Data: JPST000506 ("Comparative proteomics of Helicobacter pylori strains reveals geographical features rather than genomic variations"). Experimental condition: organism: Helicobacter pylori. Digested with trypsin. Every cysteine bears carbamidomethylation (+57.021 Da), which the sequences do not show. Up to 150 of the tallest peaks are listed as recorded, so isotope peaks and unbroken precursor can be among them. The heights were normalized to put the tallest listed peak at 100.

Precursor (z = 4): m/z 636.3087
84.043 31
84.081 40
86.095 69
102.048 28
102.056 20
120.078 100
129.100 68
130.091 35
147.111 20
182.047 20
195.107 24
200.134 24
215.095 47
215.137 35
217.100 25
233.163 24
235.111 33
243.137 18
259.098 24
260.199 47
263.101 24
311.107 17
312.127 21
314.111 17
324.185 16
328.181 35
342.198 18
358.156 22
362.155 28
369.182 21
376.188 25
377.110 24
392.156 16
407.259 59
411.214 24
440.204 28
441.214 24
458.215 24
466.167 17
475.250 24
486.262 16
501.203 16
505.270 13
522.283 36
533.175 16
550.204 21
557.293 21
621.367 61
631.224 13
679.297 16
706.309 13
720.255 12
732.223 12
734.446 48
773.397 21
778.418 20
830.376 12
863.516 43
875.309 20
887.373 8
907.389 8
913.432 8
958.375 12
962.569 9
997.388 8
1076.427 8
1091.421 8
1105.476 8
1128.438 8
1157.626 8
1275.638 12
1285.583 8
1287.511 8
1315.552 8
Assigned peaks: 147.111 y1 +K, 260.199 y2 +L, 407.259 y3 +F, 522.283 y4 +D, 621.367 y5 +V, 734.446 y6 +I, 962.569 y8 +VE, 505.270 y4-NH3, 376.188 internal DFL, 377.110 internal NDM[Oxidation], 84.081 imm. K-NH3, 86.095 imm. L/I, 102.056 imm. E, 120.078 imm. F
Rank 1: FNDM[Oxidation]AGNEEAKEEVVEIVDFLK, 90%
PTMs: oxidation on M4; Formula: C111H172N26O40S; Calculated mass: 2541.1945 Da; Precursor mass error: +4.4 ppm; Share of listed intensity explained: 32%; Bond coverage: 7 of 21; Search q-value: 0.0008; Source protein: ATP-dependent zinc metalloprotease FtsH (ftsH, P71408)